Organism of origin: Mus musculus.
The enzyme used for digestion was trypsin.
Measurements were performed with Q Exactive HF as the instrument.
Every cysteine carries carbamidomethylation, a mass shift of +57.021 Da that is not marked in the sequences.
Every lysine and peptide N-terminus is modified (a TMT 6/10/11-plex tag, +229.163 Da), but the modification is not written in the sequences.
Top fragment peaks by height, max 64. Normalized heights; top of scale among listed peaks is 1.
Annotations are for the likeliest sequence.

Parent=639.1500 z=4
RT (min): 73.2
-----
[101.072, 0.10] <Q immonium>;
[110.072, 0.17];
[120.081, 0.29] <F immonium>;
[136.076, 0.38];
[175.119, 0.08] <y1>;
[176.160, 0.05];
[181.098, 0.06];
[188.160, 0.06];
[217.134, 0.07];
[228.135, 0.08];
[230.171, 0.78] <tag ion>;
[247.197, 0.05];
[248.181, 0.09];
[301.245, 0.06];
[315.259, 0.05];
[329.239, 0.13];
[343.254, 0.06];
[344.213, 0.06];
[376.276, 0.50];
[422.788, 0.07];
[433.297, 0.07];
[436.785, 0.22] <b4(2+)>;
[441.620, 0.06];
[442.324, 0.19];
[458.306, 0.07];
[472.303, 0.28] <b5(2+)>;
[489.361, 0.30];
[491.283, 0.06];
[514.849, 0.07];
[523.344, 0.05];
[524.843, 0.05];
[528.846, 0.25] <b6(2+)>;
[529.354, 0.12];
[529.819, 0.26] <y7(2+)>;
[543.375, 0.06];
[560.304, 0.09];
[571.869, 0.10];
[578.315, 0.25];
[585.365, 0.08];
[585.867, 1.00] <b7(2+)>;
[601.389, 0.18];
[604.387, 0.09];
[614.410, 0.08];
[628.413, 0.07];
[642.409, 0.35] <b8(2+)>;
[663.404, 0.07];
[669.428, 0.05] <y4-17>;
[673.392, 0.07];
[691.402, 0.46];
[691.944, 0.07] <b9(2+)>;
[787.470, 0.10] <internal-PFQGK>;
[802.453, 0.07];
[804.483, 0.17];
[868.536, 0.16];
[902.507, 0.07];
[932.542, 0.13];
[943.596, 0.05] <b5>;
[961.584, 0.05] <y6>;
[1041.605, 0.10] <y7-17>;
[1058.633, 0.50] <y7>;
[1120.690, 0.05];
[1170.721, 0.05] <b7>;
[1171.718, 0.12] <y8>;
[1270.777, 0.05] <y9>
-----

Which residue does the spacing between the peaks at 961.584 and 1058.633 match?
With a residue mass of 97.053, proline (P) matches the gap of 97.049.

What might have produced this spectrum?
KVGEALNLVIPFQGKPR [0.90]

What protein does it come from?
Myosin-binding protein C, fast-type (Mybpc2, Q5XKE0), residues 848 to 864.

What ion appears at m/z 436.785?
m/z 436.785 is b4(2+): the first 4 residues (KVGE), charge 2+.

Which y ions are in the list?
y1, y6, y7, y8 and y9.